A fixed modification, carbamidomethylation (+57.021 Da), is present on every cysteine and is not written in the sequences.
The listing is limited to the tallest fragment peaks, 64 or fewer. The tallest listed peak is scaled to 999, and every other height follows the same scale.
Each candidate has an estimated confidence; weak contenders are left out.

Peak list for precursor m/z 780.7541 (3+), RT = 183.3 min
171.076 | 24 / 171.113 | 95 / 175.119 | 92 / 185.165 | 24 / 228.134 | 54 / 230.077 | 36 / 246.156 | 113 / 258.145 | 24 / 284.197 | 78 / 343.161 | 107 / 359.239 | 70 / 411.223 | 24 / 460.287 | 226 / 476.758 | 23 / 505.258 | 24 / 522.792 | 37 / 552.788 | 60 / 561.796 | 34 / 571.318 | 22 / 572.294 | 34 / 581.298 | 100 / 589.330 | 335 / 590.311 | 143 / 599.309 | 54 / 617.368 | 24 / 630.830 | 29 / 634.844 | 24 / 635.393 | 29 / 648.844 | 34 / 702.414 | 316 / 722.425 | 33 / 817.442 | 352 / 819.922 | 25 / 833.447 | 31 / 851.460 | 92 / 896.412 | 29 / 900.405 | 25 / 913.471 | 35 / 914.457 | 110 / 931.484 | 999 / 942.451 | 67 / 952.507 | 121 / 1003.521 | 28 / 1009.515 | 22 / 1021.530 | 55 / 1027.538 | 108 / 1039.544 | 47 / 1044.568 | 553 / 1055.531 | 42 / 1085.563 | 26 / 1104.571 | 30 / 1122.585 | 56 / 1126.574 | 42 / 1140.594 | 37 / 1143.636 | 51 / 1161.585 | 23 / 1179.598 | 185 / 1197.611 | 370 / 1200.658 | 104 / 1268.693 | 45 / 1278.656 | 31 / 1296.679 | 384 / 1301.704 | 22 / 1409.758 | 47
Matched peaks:
| m/z | ion |
|---|---|
| 171.113 | b2+ |
| 175.119 | y1+ |
| 228.134 | internal IN |
| 230.077 | internal ND |
| 246.156 | y2+ |
| 258.145 | internal TGV |
| 284.197 | b3+ |
| 343.161 | internal IND |
| 359.239 | y3+ |
| 460.287 | y4+ |
| 476.758 | b9++ |
| 522.792 | y9++ |
| 561.796 | b11-H2O++ |
| 571.318 | y5-H2O+ |
| 589.330 | y5+ |
| 599.309 | b12++ |
| 635.393 | b6+ |
| 648.844 | b13++ |
| 702.414 | y6+ |
| 722.425 | b7+ |
| 817.442 | y7+ |
| 819.922 | b16++ |
| 833.447 | b8-H2O+ |
| 851.460 | b8+ |
| 913.471 | y8-H2O+ |
| 914.457 | y8-NH3+ |
| 931.484 | y8+ |
| 952.507 | b9+ |
| 1021.530 | b10-H2O+ |
| 1027.538 | y9-NH3+ |
| 1039.544 | b10+ |
| 1044.568 | y9+ |
| 1085.563 | y20++ |
| 1122.585 | b11-H2O+ |
| 1140.594 | b11+ |
| 1143.636 | y10+ |
| 1179.598 | b12-H2O+ |
| 1197.611 | b12+ |
| 1200.658 | y11+ |
| 1296.679 | b13+ |
| 1301.704 | y12+ |
| 1409.758 | b14+ |
Peptide: AVILTHSETSTGVINDLETIAR
Reliability: high
Other contenders: none close
Mods: none | Error: +3.1 ppm | Bonds covered: 18 of 21 | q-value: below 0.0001 | Observed mass: 2339.240 Da | Order not shown by the fragments: A1-V2, L4-H6

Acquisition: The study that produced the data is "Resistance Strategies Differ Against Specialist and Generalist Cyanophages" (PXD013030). Sample details: organism: Synechococcus; treatment: cyanophage infection. Cleavage enzyme: trypsin. Mass spectrometer: Q Exactive. Fragmentation method: HCD.